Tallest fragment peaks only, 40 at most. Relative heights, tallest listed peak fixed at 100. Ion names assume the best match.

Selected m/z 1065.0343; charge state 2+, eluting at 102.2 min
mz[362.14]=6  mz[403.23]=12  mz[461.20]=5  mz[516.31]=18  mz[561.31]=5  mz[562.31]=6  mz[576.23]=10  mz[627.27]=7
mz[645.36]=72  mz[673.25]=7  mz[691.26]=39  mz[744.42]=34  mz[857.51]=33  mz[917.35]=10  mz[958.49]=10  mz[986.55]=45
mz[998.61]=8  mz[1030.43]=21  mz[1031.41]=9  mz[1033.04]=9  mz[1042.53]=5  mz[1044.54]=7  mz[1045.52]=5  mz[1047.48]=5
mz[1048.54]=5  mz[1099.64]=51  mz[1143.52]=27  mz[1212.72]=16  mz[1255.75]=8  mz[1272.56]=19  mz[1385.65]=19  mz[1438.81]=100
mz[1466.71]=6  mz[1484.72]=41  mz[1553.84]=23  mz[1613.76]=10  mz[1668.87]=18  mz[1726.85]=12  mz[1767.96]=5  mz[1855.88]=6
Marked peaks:
* 362.14 = b3
* 403.23 = y3
* 461.20 = b4
* 516.31 = y4
* 576.23 = b5
* 645.36 = y5
* 673.25 = b6-H2O
* 691.26 = b6
* 744.42 = y6
* 857.51 = y7
* 917.35 = b8
* 986.55 = y8
* 1030.43 = b9
* 1033.04 = p-CH4SO²⁺
* 1099.64 = y9
* 1143.52 = b10
* 1212.72 = y10
* 1272.56 = b11
* 1385.65 = b12
* 1438.81 = y12
* 1466.71 = b13-H2O
* 1484.72 = b13
* 1553.84 = y13
* 1613.76 = b14
* 1668.87 = y14
* 1726.85 = b15
* 1767.96 = y15
* 1855.88 = b16
Shortlist:
- VDM(+15.99)VDDPELLELVELEVR [high, 99%]
Mods: oxidation on M3
Precursor mass error: -3.2 ppm
Matched intensity: 89%
Cleavages seen: 13 of 17
Precursor neutral mass: 2128.054 Da

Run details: The proteins had been digested by trypsin. Instrument = LTQ Orbitrap Velos; fragmentation = CID.